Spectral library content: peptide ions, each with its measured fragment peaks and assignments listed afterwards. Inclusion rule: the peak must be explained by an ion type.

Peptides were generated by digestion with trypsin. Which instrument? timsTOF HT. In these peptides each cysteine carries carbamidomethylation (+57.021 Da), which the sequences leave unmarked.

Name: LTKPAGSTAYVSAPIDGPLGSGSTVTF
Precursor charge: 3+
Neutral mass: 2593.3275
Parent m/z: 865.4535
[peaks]
* [267.133, 23.8] = y2
* [579.814, 19.9] = b12-H2O^2
* [588.825, 12.4] = b12^2
* [615.331, 33.2] = b13-H2O^2
* [755.351, 13.0] = y8
* [827.463, 21.5] = b9
* [990.526, 55.2] = b10
* [1055.555, 8.8] = b23-H2O^2
* [1071.584, 17.2] = b11-H2O
* [1089.598, 10.8] = b11
* [1158.622, 39.2] = b12-H2O
* [1164.593, 13.2] = b25^2
* [1176.627, 29.3] = b12
* [1206.130, 9.3] = b26-H2O^2
* [1247.669, 75.6] = b13
* [1347.677, 11.8] = y14
* [1457.805, 13.5] = b15
* [1572.843, 12.8] = b16
* [1839.984, 22.9] = b19
* [1897.019, 9.9] = b20
* [2023.064, 11.7] = b22-H2O
* [2110.091, 10.5] = b23-H2O
* [2128.082, 18.4] = b23
* [2211.125, 100.0] = b24-H2O
* [2229.152, 23.6] = b24
* [2300.213, 22.3] = a25
* [2310.200, 63.8] = b25-H2O
* [2328.207, 70.7] = b25
* [2429.263, 82.2] = b26
Probability correct: 99%

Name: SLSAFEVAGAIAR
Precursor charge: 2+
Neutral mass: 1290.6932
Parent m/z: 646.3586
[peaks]
* [270.146, 5.1] = b3-H2O
* [277.117, 3.7] = int FE
* [288.154, 5.8] = b3
* [306.146, 7.0] = int SAF
* [341.182, 16.2] = b4-H2O
* [478.269, 6.2] = a5
* [487.299, 38.8] = y5
* [488.252, 6.9] = b5-H2O
* [506.263, 8.4] = b5
* [558.338, 90.2] = y6
* [617.294, 5.9] = b6-H2O
* [635.303, 3.8] = b6
* [657.403, 52.0] = y7
* [734.375, 9.9] = b7
* [786.447, 100.0] = y8
* [787.399, 4.1] = b8-H2O
* [933.515, 61.9] = y9
* [1004.552, 32.7] = y10
* [1091.586, 29.6] = y11
Probability correct: 99%

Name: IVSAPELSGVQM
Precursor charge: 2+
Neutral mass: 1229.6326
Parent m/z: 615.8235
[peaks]
* [300.193, 55.9] = b3
* [340.187, 32.7] = int PEL
* [372.191, 57.7] = int SGVQ
* [597.334, 34.3] = b6
* [634.316, 46.0] = y6
* [710.412, 41.7] = b7
* [836.452, 58.5] = b9-H2O
* [854.465, 100.0] = b9
* [860.425, 81.4] = y8
* [931.459, 51.9] = y9
* [935.522, 58.5] = b10-H2O
* [953.544, 57.5] = b10
Probability correct: 99%